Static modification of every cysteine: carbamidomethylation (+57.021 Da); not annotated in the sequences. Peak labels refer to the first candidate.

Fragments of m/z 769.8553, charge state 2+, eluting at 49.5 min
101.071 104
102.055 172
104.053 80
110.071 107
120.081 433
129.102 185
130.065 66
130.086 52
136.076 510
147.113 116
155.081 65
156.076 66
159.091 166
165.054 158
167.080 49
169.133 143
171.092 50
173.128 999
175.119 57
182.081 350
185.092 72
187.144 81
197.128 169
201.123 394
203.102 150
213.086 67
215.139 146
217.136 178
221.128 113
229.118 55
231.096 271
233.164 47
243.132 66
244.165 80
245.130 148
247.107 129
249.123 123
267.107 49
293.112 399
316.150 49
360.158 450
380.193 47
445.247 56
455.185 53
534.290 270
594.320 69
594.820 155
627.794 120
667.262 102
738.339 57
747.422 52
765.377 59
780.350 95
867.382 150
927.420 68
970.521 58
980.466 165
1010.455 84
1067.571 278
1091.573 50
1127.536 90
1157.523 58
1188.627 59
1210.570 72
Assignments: 182.081 [y1 +Y] | 201.123 [b2 +TV] | 316.150 [b3 +D] | 738.339 [b7] | 867.382 [b8 +E] | 980.466 [b9 +L] | 1127.536 [b10 +F] | 293.112 [y2-H2O] | 1210.570 [b11-H2O] | 173.128 [a2] | 203.102 [int TE-CO] | 213.086 [int TE-H2O] | 215.139 [int EL-CO] | 221.128 [int FT-CO] | 231.096 [int TE] | 243.132 [int EL] | 249.123 [int FT] | 267.107 [int HE] | 380.193 [int IHE] | 102.055 [E immonium] | 110.071 [H immonium] | 120.081 [F immonium] | 136.076 [Y immonium]
Sequence: TVDDGIHELFTEY
Confidence: 99%
Modified residues: none | Monoisotopic mass: 1537.6937 Da | Mass error: +1.6 ppm | Share of listed intensity explained: 53% | Bonds covered: 7 of 12 | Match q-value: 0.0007 | Measured neutral mass: 1537.696 Da | Stretches of unproven order: T1-V2, D4-H7, T11-E12

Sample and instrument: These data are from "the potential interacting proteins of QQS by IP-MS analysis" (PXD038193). Derived from Arabidopsis thaliana. Sample details: material: anthers; time: flower stage 12-15; genotype: QQS overexpression (35S:QQS-Flag); extract: anti-FLAG immunoprecipitation. Peptides were generated by digestion with trypsin. Run on LTQ, fragmented with HCD.